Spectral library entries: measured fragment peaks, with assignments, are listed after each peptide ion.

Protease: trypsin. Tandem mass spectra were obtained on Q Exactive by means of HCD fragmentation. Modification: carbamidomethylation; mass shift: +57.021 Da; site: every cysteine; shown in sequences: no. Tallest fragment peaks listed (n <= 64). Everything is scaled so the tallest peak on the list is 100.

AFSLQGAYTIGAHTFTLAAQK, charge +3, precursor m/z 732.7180
155.118|5% / 173.129|47% <internal SL-CO> / 186.087|8% <internal QG> / 187.144|8% <internal TI-CO> / 191.118|100% <a2> /
200.103|8% <internal AQ> / 201.123|18% <internal SL> / 207.113|7% <internal FS-CO> / 211.144|6% / 215.139|5% <internal TI> /
217.097|10% <internal FS-H2O> / 219.113|57% <b2> / 230.114|10% / 235.107|9% <internal FS> / 239.114|7% <internal HT> /
239.150|6% / 240.098|6% / 240.134|6% / 242.150|11% <internal LQ> / 247.108|11% <internal YT-H2O> /
257.124|13% <internal QGA> / 257.161|12% <y2-H2O> / 258.145|21% <y2-NH3> / 265.118|8% <internal YT> / 275.171|13% <y2> /
288.134|62% <b3-H2O> / 292.129|8% <internal GAY> / 306.145|45% <b3> / 311.171|10% / 325.186|5% /
329.182|11% <y3-NH3> / 346.208|22% <y3> / 373.224|10% / 375.166|22% / 393.176|10% <internal GAYT> /
401.220|11% <b4-H2O> / 417.247|17% <y4> / 439.231|5% / 486.197|13% / 488.252|6% /
504.210|7% / 530.334|8% <y5> / 572.811|6% <y11++> / 616.305|5% / 631.379|11% <y6> /
671.357|6% <y13-NH3++> / 679.876|7% <y13++> / 692.446|5% / 710.364|10% / 728.374|8% /
743.445|9% / 778.446|11% <y7> / 799.410|9% / 825.437|7% <y16++> / 870.446|10% /
872.431|6% / 879.495|15% <y8> / 880.951|7% <y17-NH3++> / 998.522|6% / 1016.552|16% <y9> /
1087.588|7% <y10> / 1144.611|28% <y11> / 1257.701|8% <y12> / 1358.741|9% <y13>
Estimated confidence: confident, 99%

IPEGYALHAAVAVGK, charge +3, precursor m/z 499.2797
110.072|100% <imm H> / 115.087|10% / 117.066|30% / 120.081|48% / 129.103|61% <y1-H2O> /
130.087|30% <y1-NH3> / 136.076|29% <imm Y> / 143.119|13% / 145.061|43% / 147.113|33% <y1> /
157.134|38% / 158.093|11% / 175.120|49% / 183.077|10% / 183.150|11% <a2> /
185.129|58% / 186.123|22% <y2-H2O> / 199.108|46% / 200.103|16% / 204.135|70% <y2> /
207.114|38% / 211.145|10% <b2> / 214.083|12% / 227.103|31% / 228.098|14% /
230.114|15% / 232.141|16% / 242.151|14% <internal AAV> / 284.125|19% <internal PEG> / 288.205|11% /
292.131|16% <internal GYA> / 303.204|26% <y3> / 313.188|19% <internal AAVA> / 374.209|10% / 374.243|10% <y4> /
376.725|25% <y8++> / 384.689|24% / 389.252|26% / 419.193|11% / 420.207|25% /
450.247|12% / 455.726|26% / 458.311|21% / 482.200|10% / 491.261|10% /
505.260|14% / 518.226|10% <internal PEGYA> / 536.321|64% / 544.351|15% <y6> / 603.314|16% <a6> /
607.359|46% / 614.401|55% / 615.392|44% <y7> / 631.310|15% <b6> / 643.355|10% <y13++> /
708.406|20% / 742.461|13% / 752.446|18% <y8> / 765.427|30% / 787.458|10% /
813.503|28% / 852.464|12% / 854.458|10% / 884.534|12%
Estimated confidence: confident, 99%

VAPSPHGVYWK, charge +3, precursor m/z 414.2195
86.096|45% / 86.232|6% / 94.622|5% / 110.071|51% <imm H> / 120.081|12% /
129.102|47% <y1-H2O> / 130.065|9% / 130.087|42% <y1-NH3> / 136.076|31% <imm Y> / 141.102|11% /
143.118|100% <a2> / 147.113|37% <y1> / 157.097|42% <internal GV> / 159.092|43% <imm W> / 166.061|11% /
167.081|8% <internal PS-H2O> / 171.113|41% <b2> / 175.119|24% / 185.092|16% <internal PS> / 191.081|7% /
196.108|18% / 209.093|15% / 210.106|11% / 235.118|25% <internal PH> / 239.115|8% /
276.144|9% / 287.306|6% / 288.169|8% / 292.141|9% <internal PHG> / 294.155|9% <internal HGV> /
298.155|8% / 304.140|8% <internal SPH-H2O> / 320.159|8% <internal GVY> / 322.153|8% <internal SPH> / 333.191|22% <y2> /
344.977|9% / 387.268|10% / 391.209|8% <internal PHGV> / 395.206|45% <y6++> / 400.198|24% /
409.232|7% / 443.734|12% <y7++> / 444.247|14% / 444.558|7% / 444.742|66% /
444.883|9% / 446.120|17% / 446.210|21% / 496.254|7% <y3> / 651.273|6% /
652.341|17% <y5> / 713.725|7% / 789.399|9% <y6> / 890.228|6% / 948.386|7%
Estimated confidence: confident, 99%

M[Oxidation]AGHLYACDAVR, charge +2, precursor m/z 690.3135
110.071|81% <imm H> / 120.081|8% / 129.102|24% / 130.097|5% / 136.076|12% <imm Y> /
147.113|7% / 155.082|11% <b2-CH4SO> / 158.093|9% <y1-NH3> / 167.093|36% <internal GH-CO> / 175.119|53% <y1> /
178.062|7% / 191.085|17% <a2> / 195.089|31% <internal GH> / 219.080|21% <b2> / 223.156|17% <internal HL-CO> /
238.130|6% / 246.157|6% / 251.151|16% <internal HL> / 257.161|5% <y2-NH3> / 266.125|14% <internal AGH> /
274.187|6% <y2> / 276.103|6% <b3> / 294.118|6% / 304.139|7% / 308.172|10% <internal GHL> /
321.133|6% / 321.167|19% / 328.198|5% <y3-NH3> / 332.135|12% / 345.225|60% <y3> /
347.105|7% <internal ACD> / 349.162|23% <b4-CH4SO> / 379.208|5% <internal AGHL> / 385.166|24% <a4> / 413.160|21% <b4> /
434.252|11% / 444.212|15% / 444.545|13% / 444.743|16% / 444.982|6% /
445.606|5% / 446.120|27% / 446.262|5% / 460.256|5% <y4> / 462.247|16% <b5-CH4SO> /
480.233|5% / 498.248|14% <a5> / 526.242|6% <b5> / 542.278|5% / 552.768|10% <y9++> /
563.757|11% / 581.276|6% <y10++> / 581.774|6% <y10++ 13C> / 597.312|7% / 620.282|13% <y5> /
649.300|6% / 658.311|14% <precursor-CH4SO++> / 854.230|7% / 854.383|100% <y7> / 967.465|68% <y8> /
976.406|6% / 1105.530|6% / 1161.528|11% / 1360.092|5%
Estimated confidence: confident, 99%